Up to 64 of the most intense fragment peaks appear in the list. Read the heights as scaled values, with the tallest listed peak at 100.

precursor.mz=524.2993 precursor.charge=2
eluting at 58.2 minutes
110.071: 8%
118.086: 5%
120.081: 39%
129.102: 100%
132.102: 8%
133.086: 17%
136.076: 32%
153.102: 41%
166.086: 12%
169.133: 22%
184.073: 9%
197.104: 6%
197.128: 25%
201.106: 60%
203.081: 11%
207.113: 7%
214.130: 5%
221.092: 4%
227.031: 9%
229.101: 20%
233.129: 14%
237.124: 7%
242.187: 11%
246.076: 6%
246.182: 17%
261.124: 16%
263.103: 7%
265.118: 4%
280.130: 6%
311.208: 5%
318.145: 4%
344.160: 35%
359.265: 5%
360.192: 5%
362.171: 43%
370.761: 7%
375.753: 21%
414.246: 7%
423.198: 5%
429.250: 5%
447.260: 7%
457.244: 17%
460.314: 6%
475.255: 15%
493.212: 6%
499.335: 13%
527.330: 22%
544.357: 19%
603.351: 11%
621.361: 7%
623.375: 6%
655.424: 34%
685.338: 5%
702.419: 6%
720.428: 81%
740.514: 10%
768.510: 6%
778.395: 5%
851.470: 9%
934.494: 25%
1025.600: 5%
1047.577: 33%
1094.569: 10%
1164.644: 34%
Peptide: VPMPYTLKV
Confidence in the match: 99%
Calculated monoisotopic mass: 1046.5834 Da; Bonds covered: 7 of 8; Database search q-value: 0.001; Protein: Neutrophil cytosol factor 2 (NCF2, P19878); Taxon: Homo sapiens; Observed mass: 1046.584 Da
Peak annotations: 118.086 -> y1 | 136.076 -> imm. Y | 169.133 -> a2 | 197.128 -> b2 | 246.182 -> y2 | 344.160 -> PYT-H2O internal | 359.265 -> y3 | 362.171 -> PYT internal | 457.244 -> b8-NH3²⁺ | 460.314 -> y4 | 475.255 -> PYTL internal | 493.212 -> MPYT internal | 603.351 -> PYTLK internal | 623.375 -> y5 | 702.419 -> y6-H2O | 720.428 -> y6 | 851.470 -> y7

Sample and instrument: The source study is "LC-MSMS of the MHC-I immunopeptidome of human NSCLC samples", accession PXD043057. The sample was taken from Homo sapiens. Conditions of this sample: material: lung tumor tissue; clinical group: non-small cell lung carcinoma; extract: MHC class I immunoprecipitation (W6/32), eluted peptides. The workflow contained no protease digestion step. The mass spectrometer was orbitrap.